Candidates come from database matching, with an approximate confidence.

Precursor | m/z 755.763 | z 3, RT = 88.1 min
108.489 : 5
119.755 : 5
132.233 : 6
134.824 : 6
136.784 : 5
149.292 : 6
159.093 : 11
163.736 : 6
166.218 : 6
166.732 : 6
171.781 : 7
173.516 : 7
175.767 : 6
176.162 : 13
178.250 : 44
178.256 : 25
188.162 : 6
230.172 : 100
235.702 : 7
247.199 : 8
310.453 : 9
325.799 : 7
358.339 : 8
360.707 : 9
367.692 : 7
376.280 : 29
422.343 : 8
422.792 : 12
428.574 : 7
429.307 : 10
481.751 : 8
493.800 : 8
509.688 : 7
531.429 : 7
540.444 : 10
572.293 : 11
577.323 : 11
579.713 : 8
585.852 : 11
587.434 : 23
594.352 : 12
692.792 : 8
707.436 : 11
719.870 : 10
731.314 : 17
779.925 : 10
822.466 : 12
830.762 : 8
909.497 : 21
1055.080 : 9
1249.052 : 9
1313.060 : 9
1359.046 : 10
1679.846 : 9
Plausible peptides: {"(tmt)-K(tmt)PTSPSGGWSDLW(diox)K(tmt)": "strong"}
Calculated monoisotopic mass: 2264.2410 Da
Matched intensity: 39%
Cleavages seen: 7 of 13
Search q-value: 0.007
Source protein: Uncharacterized protein (Dhaf_4671, B8FXR7)
Position in protein: 8-21
Neutral mass: 2264.267 Da
Peak labels:
108.489 : 5 "n/a"
119.755 : 5 "n/a"
132.233 : 6 "n/a"
134.824 : 6 "n/a"
136.784 : 5 "n/a"
149.292 : 6 "n/a"
159.093 : 11 "Imm-W"
163.736 : 6 "n/a"
166.218 : 6 "n/a"
166.732 : 6 "n/a"
171.781 : 7 "n/a"
173.516 : 7 "n/a"
175.767 : 6 "n/a"
176.162 : 13 "n/a"
178.250 : 44 "n/a"
178.256 : 25 "n/a"
188.162 : 6 "n/a"
230.172 : 100 "cleaved tag"
235.702 : 7 "n/a"
247.199 : 8 "n/a"
310.453 : 9 "n/a"
325.799 : 7 "n/a"
358.339 : 8 "n/a"
360.707 : 9 "n/a"
367.692 : 7 "n/a"
376.280 : 29 "y1"
422.343 : 8 "n/a"
422.792 : 12 "n/a"
428.574 : 7 "n/a"
429.307 : 10 "n/a"
481.751 : 8 "n/a"
493.800 : 8 "n/a"
509.688 : 7 "n/a"
531.429 : 7 "n/a"
540.444 : 10 "n/a"
572.293 : 11 "n/a"
577.323 : 11 "y2-NH3"
579.713 : 8 "n/a"
585.852 : 11 "b8 2+"
587.434 : 23 "b1"
594.352 : 12 "y2"
692.792 : 8 "n/a"
707.436 : 11 "y3"
719.870 : 10 "n/a"
731.314 : 17 "n/a"
779.925 : 10 "b11 2+"
822.466 : 12 "y4"
830.762 : 8 "n/a"
909.497 : 21 "y5"
1055.080 : 9 "n/a"
1249.052 : 9 "n/a"
1313.060 : 9 "n/a"
1359.046 : 10 "n/a"
1679.846 : 9 "n/a"

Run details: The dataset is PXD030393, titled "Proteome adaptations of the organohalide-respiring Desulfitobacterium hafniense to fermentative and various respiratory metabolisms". The sample material stems from Desulfitobacterium hafniense DCB-2. The digest was prepared with trypsin. Recorded with HCD fragmentation (instrument: Orbitrap Fusion Lumos).